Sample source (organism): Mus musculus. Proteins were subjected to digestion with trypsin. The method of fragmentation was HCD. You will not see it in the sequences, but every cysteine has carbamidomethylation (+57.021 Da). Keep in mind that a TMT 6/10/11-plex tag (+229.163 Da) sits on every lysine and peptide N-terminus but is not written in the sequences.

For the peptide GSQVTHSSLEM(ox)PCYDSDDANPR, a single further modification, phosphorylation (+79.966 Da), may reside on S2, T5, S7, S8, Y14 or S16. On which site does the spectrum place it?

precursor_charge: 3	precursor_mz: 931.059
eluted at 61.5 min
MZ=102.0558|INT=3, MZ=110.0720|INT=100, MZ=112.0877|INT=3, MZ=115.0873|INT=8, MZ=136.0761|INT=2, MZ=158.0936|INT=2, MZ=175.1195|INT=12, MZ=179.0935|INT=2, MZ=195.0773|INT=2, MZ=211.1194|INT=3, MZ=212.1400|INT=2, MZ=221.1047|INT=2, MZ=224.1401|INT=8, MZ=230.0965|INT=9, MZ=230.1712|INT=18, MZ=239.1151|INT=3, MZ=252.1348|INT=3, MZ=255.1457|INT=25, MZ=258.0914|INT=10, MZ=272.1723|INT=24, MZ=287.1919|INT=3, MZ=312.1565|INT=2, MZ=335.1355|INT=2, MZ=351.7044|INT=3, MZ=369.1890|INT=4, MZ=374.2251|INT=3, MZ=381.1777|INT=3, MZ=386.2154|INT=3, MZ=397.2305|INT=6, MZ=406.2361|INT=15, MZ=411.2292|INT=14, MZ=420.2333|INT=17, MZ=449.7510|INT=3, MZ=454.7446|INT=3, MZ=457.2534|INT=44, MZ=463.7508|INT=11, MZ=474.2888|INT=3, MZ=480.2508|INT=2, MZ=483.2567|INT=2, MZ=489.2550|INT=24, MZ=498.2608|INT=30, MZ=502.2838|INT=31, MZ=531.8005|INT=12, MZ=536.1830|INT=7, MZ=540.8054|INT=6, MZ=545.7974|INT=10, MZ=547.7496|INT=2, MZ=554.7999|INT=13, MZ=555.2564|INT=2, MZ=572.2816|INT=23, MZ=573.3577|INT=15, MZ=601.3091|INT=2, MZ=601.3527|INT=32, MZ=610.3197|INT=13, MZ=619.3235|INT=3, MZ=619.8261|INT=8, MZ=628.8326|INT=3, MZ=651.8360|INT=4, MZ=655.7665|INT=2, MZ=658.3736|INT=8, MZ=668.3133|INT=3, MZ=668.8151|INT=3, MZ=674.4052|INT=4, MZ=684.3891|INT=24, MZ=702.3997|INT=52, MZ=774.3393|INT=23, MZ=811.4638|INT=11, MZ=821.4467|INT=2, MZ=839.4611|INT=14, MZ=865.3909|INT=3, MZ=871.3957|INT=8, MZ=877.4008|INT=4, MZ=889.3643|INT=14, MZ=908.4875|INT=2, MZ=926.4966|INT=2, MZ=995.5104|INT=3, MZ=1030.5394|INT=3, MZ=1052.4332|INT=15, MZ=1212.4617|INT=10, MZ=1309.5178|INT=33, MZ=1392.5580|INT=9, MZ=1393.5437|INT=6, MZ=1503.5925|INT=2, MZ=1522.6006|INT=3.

Looking at b7++ at 463.7508 and b7 at 926.4966, the match is with S8, not with S7. The observation of b6++ at 420.2333, b5 at 702.3997 and b6 at 839.4611 is consistent with S8 and inconsistent with T5. Fits S8, not S2: b3 at 502.2838, b4 at 601.3527 and b5 at 702.3997. The site turns out to be S8: GSQVTHSS(ph)LEM(ox)PCYDSDDANPR.

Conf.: probable, 95%
Identified fragments:
102.0558,immonium E
110.0720,immonium H
112.0877,immonium R-NH3
136.0761,immonium Y
158.0936,y1-NH3
175.1195,y1
211.1194,int TH-CO
221.1047,int TH-H2O
230.0965,int PC-CO
230.1712,intact tag
239.1151,int TH
255.1457,y2-NH3
258.0914,int PC
272.1723,y2
287.1919,b1
369.1890,y3-NH3
374.2251,b2
386.2154,y3
411.2292,b6-H2O++
420.2333,b6++
454.7446,b7-H2O++
457.2534,y4
463.7508,b7++
474.2888,a3
498.2608,b8-H3PO4++
502.2838,b3
536.1830,int PCYD
554.7999,b9-H3PO4++
555.2564,y5-NH3
572.2816,y5
573.3577,a4
601.3527,b4
619.3235,b10-H3PO4++
668.3133,b10++
668.8151,b10++ 13C
674.4052,a5
684.3891,b5-H2O
702.3997,b5
774.3393,y7
811.4638,a6
821.4467,b6-H2O
839.4611,b6
889.3643,y8
908.4875,b7-H2O
926.4966,b7
995.5104,b8-H3PO4
1052.4332,y9
1212.4617,y10
1309.5178,y11
1392.5580,y12-CH4SO